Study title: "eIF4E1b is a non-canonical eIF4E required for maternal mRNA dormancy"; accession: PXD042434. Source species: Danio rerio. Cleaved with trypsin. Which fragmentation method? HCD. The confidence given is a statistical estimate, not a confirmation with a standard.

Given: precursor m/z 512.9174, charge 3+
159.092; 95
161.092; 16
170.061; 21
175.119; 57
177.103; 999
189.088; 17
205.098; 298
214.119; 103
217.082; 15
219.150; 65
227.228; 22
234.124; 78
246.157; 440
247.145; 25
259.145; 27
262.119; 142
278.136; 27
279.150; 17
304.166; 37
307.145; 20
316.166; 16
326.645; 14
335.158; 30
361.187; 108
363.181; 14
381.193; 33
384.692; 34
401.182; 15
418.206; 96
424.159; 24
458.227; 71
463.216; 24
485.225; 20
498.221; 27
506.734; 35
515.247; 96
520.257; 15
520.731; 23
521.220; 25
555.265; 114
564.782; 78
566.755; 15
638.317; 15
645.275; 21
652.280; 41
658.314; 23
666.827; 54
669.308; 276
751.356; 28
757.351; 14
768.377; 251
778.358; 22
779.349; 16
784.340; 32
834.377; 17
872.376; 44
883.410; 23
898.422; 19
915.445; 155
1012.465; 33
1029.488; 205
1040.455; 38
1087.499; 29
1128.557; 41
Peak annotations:
175.119	y1
177.103	a2
205.098	b2
214.119	int. VN
219.150	int. FV-CO
234.124	a3
246.157	y2
247.145	int. FV
262.119	b3
278.136	y5^2+
304.166	int. GFV
326.645	y6-NH3^2+
335.158	y6^2+
361.187	y3
384.692	y7^2+
401.182	y4-NH3
418.206	y4
424.159	int. NHGD
458.227	y8^2+
506.734	y9-NH3^2+
515.247	y9^2+
555.265	y5
564.782	y10^2+
638.317	y11^2+
652.280	y6-NH3
658.314	y12-NH3^2+
666.827	y12^2+
669.308	y6
751.356	b7-H2O
768.377	y7
898.422	y8-NH3
915.445	y8
1012.465	y9-NH3
1029.488	y9
1128.557	y10
Candidate sequences: {"GFGFVNFVNHGDAR": "99%"}
Modifications: none
Formula: C70H97N21O19
Share of listed intensity explained: 85%
Bonds covered: 12 of 13
Protein match: Polyadenylate-binding protein 1-like isoform X1 (pabpc1l, A0AC58G6B4)
Residues: 232-245
Residues the ladder does not order: G1-F2